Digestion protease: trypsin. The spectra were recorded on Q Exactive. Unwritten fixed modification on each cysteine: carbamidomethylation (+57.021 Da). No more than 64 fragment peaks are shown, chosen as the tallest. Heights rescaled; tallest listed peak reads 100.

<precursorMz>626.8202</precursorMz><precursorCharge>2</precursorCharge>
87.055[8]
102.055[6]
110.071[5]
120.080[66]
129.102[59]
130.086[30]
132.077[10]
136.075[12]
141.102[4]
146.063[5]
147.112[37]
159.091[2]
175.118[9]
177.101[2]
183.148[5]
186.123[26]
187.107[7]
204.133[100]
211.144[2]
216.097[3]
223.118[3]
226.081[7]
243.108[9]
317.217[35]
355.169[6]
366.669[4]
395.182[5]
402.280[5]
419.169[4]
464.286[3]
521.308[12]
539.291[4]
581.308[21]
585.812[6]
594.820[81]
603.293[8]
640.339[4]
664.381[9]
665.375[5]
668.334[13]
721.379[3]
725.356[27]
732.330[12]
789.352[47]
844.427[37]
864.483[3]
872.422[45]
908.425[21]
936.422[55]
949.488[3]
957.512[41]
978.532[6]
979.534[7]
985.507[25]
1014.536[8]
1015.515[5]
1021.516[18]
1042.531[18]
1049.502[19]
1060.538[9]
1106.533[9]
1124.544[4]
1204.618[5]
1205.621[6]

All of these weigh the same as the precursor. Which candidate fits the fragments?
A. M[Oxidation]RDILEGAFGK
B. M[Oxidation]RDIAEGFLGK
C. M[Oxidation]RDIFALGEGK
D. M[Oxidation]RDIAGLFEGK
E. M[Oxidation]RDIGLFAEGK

Best fit: B

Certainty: confident
Identified fragments: 204.13 y2, 594.82 precursor-CH4SO++, 120.08 immonium F, 129.10 y1-H2O, 936.42 b8, 789.35 b7, 872.42 b8-CH4SO, 147.11 y1, 317.22 y3, 130.09 y1-NH3, 725.36 b7-CH4SO, 186.12 y2-H2O, 985.51 b9-CH4SO, 908.43 a8, 1049.50 b9, 1021.52 a9, 1042.53 b10-CH4SO, 668.33 b6-CH4SO, 521.31 y5, 732.33 b6, 1106.53 b10, 603.29 b5, 187.11 y2-NH3, 102.06 immonium E, 355.17 b3-CH4SO, 395.18 b7++, 366.67 b6++, 419.17 b3, 539.29 b5-CH4SO, 464.29 y4, 721.38 y7, 949.49 y9